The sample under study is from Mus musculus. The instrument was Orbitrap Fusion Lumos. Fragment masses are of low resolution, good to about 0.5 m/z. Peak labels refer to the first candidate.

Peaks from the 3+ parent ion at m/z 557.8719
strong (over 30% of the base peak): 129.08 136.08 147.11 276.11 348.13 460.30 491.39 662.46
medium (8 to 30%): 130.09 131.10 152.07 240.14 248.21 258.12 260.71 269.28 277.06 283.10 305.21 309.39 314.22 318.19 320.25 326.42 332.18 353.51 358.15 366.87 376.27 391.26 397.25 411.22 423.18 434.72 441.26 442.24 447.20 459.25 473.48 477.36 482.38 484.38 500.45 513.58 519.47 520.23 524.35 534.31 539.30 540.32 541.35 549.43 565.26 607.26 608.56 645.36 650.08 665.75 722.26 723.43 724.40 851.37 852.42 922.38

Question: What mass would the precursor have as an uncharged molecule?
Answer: 1670.594 Da, found by subtracting 1.00728 from the m/z and multiplying the difference by 3.

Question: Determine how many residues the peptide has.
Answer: 14 residues long.

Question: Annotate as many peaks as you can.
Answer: y1 +K = 147.11 | y2 +E = 276.11 | y3 +D = 391.26 | y4 +E = 520.23 | y5 +S = 607.26 | y6 +D = 722.26 | y7 +E = 851.37 | y8 +A = 922.38 | b5^2 = 332.18 | b7^2 +SA = 411.22 | y1-H2O = 129.08 | y2-H2O = 258.12 | b5-H3PO4 = 565.26 | b5-H3PO4^2 = 283.10 | b9-H3PO4^2 = 484.38 | b9-H2O^2 = 524.35 | y7 isotope = 852.42

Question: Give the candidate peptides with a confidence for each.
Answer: KDDS(+79.97)HSAEDSEDEK (high, 95%); alternatively KDDSHS(+79.97)AEDSEDEK (very low, 5%)
The fragments leave the site open.

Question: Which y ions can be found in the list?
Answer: y1, y2, y3, y4, y5, y6, y7 and y8.

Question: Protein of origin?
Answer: Nuclear ubiquitous casein and cyclin-dependent kinase substrate 1 (Nucks1, Q80XU3), residues 70 to 83.

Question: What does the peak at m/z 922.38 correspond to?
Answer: m/z 922.38 = y8; the last 8 residues (AEDSEDEK), charge 1+.